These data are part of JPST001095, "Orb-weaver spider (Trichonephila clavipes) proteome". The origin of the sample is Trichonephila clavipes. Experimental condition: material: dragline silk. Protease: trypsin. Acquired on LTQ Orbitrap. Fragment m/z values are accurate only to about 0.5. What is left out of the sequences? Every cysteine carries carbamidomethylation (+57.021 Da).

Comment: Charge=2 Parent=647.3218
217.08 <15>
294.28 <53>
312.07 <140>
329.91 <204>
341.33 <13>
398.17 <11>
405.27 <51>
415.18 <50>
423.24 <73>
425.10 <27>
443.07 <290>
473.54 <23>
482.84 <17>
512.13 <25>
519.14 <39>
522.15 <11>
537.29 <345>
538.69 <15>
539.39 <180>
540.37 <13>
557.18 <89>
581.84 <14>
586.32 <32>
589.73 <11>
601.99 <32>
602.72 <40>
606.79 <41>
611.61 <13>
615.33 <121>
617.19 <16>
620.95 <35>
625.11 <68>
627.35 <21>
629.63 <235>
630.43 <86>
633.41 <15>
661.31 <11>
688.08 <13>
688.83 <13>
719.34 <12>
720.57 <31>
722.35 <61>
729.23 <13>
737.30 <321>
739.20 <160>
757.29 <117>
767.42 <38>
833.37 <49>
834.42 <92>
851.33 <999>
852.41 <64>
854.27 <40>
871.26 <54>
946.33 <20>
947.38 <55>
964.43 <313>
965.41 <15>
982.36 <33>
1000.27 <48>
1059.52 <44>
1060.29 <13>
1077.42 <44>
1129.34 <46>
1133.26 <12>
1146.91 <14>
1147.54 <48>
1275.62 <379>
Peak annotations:
y2 294.28
b3-H2O 312.07
b3 329.91
y3-H2O 405.27
a4 415.18
y3 423.24
b4-H2O 425.10
b4 443.07
y4-H2O 519.14
y4 537.29
y9(2+) or b5-H2O 539.39
b5 557.18
b6-NH3 627.35
y6 737.30
b7-H2O 739.20
b7 757.29
y7-H2O 833.37
y7-NH3 834.42
y7 851.33
y7 M+1 852.41
b8-NH3 854.27
b8 871.26
y8-NH3 947.38
y8 964.43
y8 M+1 965.41
b9-H2O 982.36
b9 1000.27
y9-H2O 1059.52
y9 1077.42
b10-H2O 1129.34
b10 1147.54
Interpretation: DTLINSINEM[+15.9949]K (prob. 0.99)
Chemical formula: C53H92N14O21S; Monoisotopic mass: 1292.6282 Da; Precursor error: +0.6 ppm; Intensity explained: 73%; Cleavages seen: 8 of 10; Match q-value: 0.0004; Stretches of unproven order: D1-T2, S6-I7